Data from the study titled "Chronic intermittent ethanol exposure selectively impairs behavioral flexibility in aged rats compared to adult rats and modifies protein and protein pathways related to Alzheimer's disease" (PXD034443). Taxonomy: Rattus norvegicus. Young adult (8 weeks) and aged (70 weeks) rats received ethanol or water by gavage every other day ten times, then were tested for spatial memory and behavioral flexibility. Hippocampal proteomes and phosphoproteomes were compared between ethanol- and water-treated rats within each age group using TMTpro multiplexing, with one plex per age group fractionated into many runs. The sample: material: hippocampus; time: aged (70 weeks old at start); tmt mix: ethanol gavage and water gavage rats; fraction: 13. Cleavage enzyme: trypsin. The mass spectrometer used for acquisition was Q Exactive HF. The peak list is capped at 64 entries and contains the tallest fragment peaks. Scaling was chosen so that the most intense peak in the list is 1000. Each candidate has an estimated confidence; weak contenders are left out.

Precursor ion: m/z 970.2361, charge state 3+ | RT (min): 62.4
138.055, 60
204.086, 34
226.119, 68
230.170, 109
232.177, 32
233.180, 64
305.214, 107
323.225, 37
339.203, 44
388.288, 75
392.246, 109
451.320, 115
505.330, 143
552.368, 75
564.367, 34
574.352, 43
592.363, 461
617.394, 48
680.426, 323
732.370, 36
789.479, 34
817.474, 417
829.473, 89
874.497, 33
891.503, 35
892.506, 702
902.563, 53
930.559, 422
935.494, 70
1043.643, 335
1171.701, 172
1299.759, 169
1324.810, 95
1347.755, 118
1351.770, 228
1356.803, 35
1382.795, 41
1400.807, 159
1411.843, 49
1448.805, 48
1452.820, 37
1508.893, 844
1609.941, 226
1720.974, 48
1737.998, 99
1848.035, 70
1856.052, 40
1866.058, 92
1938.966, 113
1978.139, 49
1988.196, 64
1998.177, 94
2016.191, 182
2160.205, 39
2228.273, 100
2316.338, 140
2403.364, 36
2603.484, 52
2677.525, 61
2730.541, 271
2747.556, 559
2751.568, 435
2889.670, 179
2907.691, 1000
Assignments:
- 451.320: y1
- 552.368: y2
- 680.426: y4
- 892.506: y6
- 1324.810: y7
- 1411.843: y8
- 1508.893: y9
- 1609.941: y10
- 1737.998: y11
- 1866.058: y12
- 392.246: b1
- 505.330: b2
- 592.363: b3
- 817.474: b5
- 930.559: b6
- 1043.643: b7
- 1171.701: b8
- 1299.759: b9
- 1400.807: b10
- 874.497: y6-H2O
- 1720.974: y11-NH3
- 1848.035: y12-H2O
- 574.352: b3-H2O
- 1382.795: b10-H2O
- 564.367: a3
- 789.479: a5
- 902.563: a6
- 226.119: internal PQ
- 339.203: internal PQL
- 617.394: internal PSK[TMTpro]
- 829.473: internal PSK[TMTpro]PD
- 305.214: whole tag
Peptide candidates:
#1 [TMTpro]-SLSPQLLQQTPSK[TMTpro]PDGATK[TMTpro] [almost certain]
PTMs: a TMTpro tag on the N-terminus, a TMTpro tag on K13 and a TMTpro tag on K19
Calculated monoisotopic mass: 2907.6851 Da
Error: +0.5 ppm
Intensity explained: 56%
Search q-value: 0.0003
Species: Rattus norvegicus
Observed mass: 2907.686 Da